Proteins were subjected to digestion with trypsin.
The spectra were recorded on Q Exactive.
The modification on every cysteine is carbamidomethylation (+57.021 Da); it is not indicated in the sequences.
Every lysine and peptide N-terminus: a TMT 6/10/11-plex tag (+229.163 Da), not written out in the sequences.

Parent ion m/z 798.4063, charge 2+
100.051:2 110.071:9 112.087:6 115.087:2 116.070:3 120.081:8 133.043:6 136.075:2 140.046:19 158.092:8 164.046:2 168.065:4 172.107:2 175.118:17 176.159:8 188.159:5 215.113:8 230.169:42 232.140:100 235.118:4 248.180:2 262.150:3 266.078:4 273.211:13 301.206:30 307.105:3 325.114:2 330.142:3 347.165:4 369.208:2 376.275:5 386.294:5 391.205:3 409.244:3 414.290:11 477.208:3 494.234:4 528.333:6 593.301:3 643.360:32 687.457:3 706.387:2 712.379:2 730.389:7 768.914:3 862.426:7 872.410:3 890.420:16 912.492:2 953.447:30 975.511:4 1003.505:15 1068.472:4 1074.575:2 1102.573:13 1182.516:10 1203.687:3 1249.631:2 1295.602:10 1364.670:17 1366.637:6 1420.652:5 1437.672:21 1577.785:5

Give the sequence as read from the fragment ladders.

The precursor appears at m/z 798.4063 with charge 2+; its neutral mass is 1594.798 Da.

y series, C-terminal end first, starting from the mass of water plus a proton (19.018):
y1 175.118: +156.100 = R
y2 232.140: +57.022 = G
y3 347.165: +115.025 = D
y4 494.234: +147.069 = F
y5 593.301: +99.067 = V
y6 706.387: +113.086 = L/I
y8 953.447: +247.060 = possibly C(+57.02) + S (order not shown)
y9 1068.472: +115.025 = D
y10 1182.516: +114.044 = N
y11 1295.602: +113.086 = L/I
End of the y ladder to MH+: 300.20 = A with the terminal +229.16

Starting from a proton (1.007), the b series reads from the N-terminus:
b1 301.206: +300.199 = A with the terminal +229.16
b2 414.290: +113.084 = L/I
b3 528.333: +114.043 = N
b4 643.360: +115.027 = D
b5 730.389: +87.029 = S
b6 890.420: +160.031 = C(+57.02)
b7 1003.505: +113.085 = L/I
b8 1102.573: +99.068 = V
b9 1249.631: +147.058 = F
b10 1364.670: +115.039 = D
MH+ less water exceeds the last b ion by 213.12, corresponding to possibly G + R, or N + V (order not shown)

The matching peptide is AINDSCLVFDGR; 1594.798 Da is its calculated mass. Caveat: nothing in these steps tells L from I.

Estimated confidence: 0.99
Ions assigned: imm(R-17) (112.087), imm(F) (120.081), imm(C(cam)) (133.043), y1-17 (158.092), y1 (175.118), y2-17 (215.113), whole tag (230.169), y2 (232.140), a1 (273.211), b1 (301.206), y3-17 (330.142), y3 (347.165), a2 (386.294), b2 (414.290), y4-17 (477.208), y4 (494.234), b3 (528.333), y5 (593.301), b4 (643.360), y6 (706.387), b5-18 (712.379), b5 (730.389), a6 (862.426), b6-18 (872.410), b6 (890.420), y8 (953.447), a7 (975.511), b7 (1003.505), y9 (1068.472), a8 (1074.575), b8 (1102.573), y10 (1182.516), b9 (1249.631), y11 (1295.602), b10 (1364.670)